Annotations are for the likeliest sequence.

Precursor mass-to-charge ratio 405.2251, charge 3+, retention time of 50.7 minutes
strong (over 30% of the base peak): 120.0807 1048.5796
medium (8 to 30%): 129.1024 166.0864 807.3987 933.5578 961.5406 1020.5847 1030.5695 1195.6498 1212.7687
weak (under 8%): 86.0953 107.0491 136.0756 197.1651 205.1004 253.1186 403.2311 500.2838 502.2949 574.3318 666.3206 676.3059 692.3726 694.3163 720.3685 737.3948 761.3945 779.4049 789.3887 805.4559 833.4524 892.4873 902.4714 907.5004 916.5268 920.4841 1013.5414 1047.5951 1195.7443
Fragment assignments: {"y1": 166.0864, "y2": 253.1186, "b8": 961.5406, "b9": 1048.5796, "b9-H2O": 1030.5695, "a8": 933.5578, "a9": 1020.5847, "internal LTER": 500.2838, "imm(L/I)": 86.0953, "imm(F)": 120.0807, "imm(Y)": 136.0756}
Top candidate: KILTERGYSF
ID confidence: 0.60
Could also be: -

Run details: Material from Homo sapiens was analysed. HLA-I complexes from SK-N-MC/HLA-A*02:01 cells were immunoprecipitated (bb7.2 then w6/32) and acid-eluted. Peptides were fractionated on monolithic C18 RP-HPLC into pools, then analysed label-free on an Orbitrap Fusion. Sample conditions: run type: fraction series; strain: SK-N-MC expressing HLA-A*02:01; material: cells; health: Ewing sarcoma; treatment: untreated; extract: HLA class I peptides (bb7.2 immunoprecipitation); fraction: 10. No protease was added before measurement. MS instrument: Orbitrap Fusion.